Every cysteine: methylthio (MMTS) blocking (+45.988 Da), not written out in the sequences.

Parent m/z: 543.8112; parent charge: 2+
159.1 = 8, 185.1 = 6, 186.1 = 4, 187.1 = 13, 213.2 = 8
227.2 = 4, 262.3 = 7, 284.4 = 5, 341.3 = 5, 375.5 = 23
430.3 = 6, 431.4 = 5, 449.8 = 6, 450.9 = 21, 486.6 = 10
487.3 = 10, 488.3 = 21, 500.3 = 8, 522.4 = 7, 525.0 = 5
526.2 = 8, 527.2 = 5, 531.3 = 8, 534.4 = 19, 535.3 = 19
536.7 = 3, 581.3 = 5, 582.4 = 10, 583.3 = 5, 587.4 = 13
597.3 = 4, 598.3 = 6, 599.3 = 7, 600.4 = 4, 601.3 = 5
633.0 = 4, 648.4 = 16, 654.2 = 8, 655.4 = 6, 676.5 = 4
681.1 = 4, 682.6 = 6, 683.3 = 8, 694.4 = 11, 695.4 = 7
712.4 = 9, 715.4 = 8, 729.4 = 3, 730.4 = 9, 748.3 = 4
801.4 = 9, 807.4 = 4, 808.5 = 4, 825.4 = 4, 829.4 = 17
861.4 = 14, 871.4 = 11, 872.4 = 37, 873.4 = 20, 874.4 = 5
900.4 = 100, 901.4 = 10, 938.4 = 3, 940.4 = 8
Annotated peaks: a2 (159.1) | b2 (187.1) | y8^2 (450.9) | y4 (488.3) | b6-18 (581.3) | b6-17 (582.4) | b6-17 13C (583.3) | y5 (587.4) | b6 (599.3) | b7-18 (694.4) | b7 (712.4) | y6 (715.4) | b8-18 (807.4) | b8 (825.4) | y7 (829.4) | y8 (900.4) | y8 13C (901.4) | b9 (940.4)
Suggested sequence: SVANQVILDK (confidence 99%)
Formula: C47H83N13O16
Bonds covered: 8 of 9
Source protein: Aubergine-like protein (BEMITA_LOCUS6765, A0A7S5HGM6)
Location: 610-619
Order taken from the database: S1-V2

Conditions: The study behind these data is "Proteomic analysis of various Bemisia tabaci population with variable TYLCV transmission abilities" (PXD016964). The sample is from Bemisia tabaci. Recorded for this sample: material: whole adult insects; medium: cotton seedlings. The proteins had been digested by trypsin. Analysis was carried out on LTQ Orbitrap Velos. The fragment scans are low resolution (about ±0.5 m/z).